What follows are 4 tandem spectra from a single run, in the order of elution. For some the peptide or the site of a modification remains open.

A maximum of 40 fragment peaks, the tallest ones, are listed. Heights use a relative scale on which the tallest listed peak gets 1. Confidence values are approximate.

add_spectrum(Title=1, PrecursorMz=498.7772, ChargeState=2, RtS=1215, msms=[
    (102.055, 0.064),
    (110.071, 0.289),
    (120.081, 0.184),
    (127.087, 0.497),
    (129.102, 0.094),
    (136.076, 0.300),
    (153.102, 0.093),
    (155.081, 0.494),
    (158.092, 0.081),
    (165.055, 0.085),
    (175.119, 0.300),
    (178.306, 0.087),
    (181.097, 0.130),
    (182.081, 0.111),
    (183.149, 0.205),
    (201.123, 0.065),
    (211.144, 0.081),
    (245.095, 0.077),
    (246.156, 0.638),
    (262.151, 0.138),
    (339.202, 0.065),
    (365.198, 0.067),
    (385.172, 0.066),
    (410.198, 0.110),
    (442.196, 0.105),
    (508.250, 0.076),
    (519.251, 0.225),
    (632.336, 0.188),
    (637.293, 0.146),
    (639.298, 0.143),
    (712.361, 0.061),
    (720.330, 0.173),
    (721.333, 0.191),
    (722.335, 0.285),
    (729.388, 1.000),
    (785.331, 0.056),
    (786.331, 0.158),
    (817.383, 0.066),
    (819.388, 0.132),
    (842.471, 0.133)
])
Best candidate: GPLPIQESR (confidence 95%)
Monoisotopic mass: 995.5400 Da | Precursor neutral mass: 995.540 Da
Identified fragments: 102.055 (imm E) | 127.087 (a2+) | 155.081 (b2+) | 158.092 (y1-NH3+) | 175.119 (y1+) | 183.149 (internal PL-CO) | 211.144 (internal PL) | 262.151 (y2+) | 339.202 (internal PIQ) | 365.198 (y6++) | 519.251 (y4+) | 632.336 (y5+) | 712.361 (y6-NH3+) | 729.388 (y6+) | 842.471 (y7+)

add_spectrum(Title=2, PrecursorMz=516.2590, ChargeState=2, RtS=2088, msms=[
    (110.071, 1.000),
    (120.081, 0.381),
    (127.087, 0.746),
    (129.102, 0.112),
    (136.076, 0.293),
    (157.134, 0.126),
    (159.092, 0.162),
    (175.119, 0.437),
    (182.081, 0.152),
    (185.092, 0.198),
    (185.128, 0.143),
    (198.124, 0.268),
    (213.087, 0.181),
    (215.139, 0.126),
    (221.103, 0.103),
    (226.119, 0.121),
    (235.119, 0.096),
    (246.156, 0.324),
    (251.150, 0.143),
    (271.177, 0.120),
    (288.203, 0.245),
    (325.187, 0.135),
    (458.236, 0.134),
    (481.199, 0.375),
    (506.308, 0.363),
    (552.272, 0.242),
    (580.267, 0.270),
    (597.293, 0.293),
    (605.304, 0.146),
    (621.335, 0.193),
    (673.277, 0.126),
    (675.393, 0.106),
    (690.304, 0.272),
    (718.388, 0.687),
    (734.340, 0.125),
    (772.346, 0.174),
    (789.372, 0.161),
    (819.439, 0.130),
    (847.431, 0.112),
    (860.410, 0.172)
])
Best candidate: DPTPDAFLR (confidence 90%)
Monoisotopic mass: 1030.5084 Da | Source protein: Peptidase M3A/M3B catalytic domain-containing protein (O3P69_000679, A0AAW0UUQ1) | Location: 697-705 | Taxon: Scylla paramamosain | Precursor neutral mass: 1030.503 Da
Identified fragments: 120.081 (imm F) | 175.119 (y1+) | 185.092 (a2+) | 213.087 (b2+) | 271.177 (y2-NH3+) | 288.203 (y2+) | 506.308 (y4+) | 621.335 (y5+) | 718.388 (y6+) | 819.439 (y7+)

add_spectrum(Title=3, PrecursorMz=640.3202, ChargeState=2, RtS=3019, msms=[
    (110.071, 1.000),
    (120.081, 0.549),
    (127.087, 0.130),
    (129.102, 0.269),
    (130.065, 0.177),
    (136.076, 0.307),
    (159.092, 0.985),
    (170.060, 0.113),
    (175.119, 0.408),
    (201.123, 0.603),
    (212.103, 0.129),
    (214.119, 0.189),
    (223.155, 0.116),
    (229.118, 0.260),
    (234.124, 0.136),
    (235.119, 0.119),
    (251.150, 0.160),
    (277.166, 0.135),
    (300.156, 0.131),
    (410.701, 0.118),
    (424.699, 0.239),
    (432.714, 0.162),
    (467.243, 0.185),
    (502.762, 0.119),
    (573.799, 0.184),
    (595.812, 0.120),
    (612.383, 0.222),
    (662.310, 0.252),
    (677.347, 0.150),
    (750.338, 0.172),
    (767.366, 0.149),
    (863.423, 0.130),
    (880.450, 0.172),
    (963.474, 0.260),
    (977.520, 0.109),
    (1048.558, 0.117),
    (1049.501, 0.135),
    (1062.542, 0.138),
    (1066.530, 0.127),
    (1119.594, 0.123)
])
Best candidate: not identified
Precursor neutral mass: 1278.626 Da

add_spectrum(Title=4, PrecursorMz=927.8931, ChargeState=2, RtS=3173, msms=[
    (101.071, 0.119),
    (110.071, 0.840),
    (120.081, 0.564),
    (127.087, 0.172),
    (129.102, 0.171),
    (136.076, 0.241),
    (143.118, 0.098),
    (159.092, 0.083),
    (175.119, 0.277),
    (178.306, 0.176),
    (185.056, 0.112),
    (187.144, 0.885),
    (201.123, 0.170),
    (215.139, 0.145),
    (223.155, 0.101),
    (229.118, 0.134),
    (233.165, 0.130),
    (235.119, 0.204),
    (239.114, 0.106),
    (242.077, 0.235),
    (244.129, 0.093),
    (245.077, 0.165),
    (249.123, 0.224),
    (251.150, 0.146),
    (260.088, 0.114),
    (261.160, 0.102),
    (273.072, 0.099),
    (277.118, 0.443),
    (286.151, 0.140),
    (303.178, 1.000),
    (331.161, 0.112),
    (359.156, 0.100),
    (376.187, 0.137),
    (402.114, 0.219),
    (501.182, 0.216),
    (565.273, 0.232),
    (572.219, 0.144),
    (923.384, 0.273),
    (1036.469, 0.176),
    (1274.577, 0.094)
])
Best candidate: no reliable match
Precursor neutral mass: 1853.772 Da

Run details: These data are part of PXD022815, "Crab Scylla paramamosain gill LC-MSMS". The sample was prepared from Scylla paramamosain. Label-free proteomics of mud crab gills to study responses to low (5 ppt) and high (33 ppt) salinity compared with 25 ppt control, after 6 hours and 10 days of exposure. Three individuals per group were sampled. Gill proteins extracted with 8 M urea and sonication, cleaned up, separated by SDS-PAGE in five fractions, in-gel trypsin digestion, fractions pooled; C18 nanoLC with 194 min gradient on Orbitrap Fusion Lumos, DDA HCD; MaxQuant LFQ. The protein sample was treated with trypsin for digestion. These are HCD spectra acquired on Orbitrap Fusion Lumos.